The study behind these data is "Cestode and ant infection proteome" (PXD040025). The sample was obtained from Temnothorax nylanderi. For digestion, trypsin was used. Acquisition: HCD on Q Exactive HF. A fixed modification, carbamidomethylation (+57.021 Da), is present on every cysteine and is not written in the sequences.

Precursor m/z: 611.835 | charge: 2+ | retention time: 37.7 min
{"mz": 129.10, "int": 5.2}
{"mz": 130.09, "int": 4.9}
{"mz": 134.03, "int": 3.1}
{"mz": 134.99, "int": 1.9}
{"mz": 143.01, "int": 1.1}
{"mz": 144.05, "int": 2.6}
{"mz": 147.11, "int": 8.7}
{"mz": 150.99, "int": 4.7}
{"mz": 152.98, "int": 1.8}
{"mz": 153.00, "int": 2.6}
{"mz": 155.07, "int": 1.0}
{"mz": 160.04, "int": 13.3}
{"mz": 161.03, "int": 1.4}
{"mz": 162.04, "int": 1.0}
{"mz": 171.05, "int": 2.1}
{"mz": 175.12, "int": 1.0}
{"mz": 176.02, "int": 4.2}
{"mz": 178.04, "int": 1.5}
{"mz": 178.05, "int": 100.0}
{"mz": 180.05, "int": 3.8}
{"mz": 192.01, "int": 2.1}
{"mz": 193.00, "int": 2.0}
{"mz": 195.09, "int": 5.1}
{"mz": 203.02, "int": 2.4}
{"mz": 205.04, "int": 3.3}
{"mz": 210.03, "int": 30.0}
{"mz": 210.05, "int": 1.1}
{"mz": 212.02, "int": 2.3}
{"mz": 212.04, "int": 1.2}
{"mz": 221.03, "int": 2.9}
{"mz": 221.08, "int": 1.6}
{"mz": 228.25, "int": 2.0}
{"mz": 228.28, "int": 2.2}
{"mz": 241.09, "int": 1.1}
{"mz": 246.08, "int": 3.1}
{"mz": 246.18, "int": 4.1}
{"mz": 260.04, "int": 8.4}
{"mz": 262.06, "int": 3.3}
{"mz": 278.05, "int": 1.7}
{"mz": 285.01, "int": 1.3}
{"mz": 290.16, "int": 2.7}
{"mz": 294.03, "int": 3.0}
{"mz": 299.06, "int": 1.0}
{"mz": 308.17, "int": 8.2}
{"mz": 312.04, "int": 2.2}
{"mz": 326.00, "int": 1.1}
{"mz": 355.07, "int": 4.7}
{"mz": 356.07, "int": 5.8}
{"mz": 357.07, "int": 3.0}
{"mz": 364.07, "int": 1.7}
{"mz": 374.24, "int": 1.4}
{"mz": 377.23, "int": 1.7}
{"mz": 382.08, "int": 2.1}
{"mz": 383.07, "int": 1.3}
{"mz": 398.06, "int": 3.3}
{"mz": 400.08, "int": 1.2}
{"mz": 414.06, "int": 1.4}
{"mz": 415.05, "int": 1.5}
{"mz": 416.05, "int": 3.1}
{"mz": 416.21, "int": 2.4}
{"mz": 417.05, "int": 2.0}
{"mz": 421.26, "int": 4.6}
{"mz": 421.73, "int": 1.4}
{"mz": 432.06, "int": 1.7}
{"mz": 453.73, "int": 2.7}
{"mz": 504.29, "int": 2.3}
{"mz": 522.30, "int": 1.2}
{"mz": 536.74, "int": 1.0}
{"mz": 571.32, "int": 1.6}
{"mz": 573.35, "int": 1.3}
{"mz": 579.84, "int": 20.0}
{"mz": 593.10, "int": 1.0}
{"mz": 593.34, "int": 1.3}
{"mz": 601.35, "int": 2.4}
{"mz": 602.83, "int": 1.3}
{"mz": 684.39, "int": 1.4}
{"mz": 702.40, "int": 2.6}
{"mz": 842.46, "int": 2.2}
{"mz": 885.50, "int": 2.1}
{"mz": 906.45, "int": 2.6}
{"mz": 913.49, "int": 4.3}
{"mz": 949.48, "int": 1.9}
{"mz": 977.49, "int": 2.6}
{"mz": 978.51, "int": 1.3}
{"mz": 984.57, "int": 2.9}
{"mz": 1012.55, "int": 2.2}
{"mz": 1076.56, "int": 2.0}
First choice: RTFPVTM(+15.99)GAVK, probability 0.90
Modifications: oxidation on M7
Chemical formula: C54H91N15O15S
Calculated monoisotopic mass: 1221.6540 Da
Matched intensity: 20%
Cleavages seen: 6 of 10
Precursor neutral mass: 1221.655 Da
Fragment assignments: 147.11: y1 +K, 246.18: y2 +V, 374.24: y4 +GA, 601.35: b5, 702.40: b6 +T, 906.45: b8 +M(+15.99)G, 453.73: b8^2+, 977.49: b9 +A, 1076.56: b10 +V, 129.10: y1-H2O, 130.09: y1-NH3, 684.39: b6-H2O, 416.21: b7-H2O^2+, 842.46: b8-CH4SO, 913.49: b9-CH4SO, 377.23: a3, 573.35: a5, 579.84: parent-CH4SO^2+, 602.83: parent-H2O^2+